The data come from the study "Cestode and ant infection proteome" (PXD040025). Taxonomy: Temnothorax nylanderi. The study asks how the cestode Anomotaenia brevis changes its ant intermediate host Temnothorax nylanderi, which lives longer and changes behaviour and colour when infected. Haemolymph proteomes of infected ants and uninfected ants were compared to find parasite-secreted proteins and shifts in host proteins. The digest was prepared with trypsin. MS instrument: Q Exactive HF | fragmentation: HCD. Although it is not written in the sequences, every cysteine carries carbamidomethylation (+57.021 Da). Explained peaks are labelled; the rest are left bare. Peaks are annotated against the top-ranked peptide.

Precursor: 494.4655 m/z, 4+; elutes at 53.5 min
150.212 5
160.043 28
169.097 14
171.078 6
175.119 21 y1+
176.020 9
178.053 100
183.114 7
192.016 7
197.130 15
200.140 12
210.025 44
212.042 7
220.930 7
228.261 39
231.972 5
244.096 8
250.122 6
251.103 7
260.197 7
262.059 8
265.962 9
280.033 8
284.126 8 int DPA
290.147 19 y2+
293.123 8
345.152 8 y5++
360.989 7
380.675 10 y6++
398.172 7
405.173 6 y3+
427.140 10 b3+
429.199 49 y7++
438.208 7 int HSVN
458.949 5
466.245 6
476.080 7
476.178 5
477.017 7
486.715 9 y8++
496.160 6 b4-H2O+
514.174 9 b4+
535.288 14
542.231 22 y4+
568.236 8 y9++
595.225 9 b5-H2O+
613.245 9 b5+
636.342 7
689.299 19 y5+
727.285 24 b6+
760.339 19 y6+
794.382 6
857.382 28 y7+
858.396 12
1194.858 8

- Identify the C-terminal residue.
  Arginine (R)

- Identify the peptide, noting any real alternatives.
  CEHSVNIYDPAFHDDR
Probability correct: 99%

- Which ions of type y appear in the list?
  y1, y2, y3, y4, y5, y6, y7, y8 and y9.

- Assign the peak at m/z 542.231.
  The identity of the m/z 542.231 peak is y4+: the last 4 residues (HDDR), charge 1+.

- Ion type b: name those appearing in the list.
  b3, b4, b5 and b6.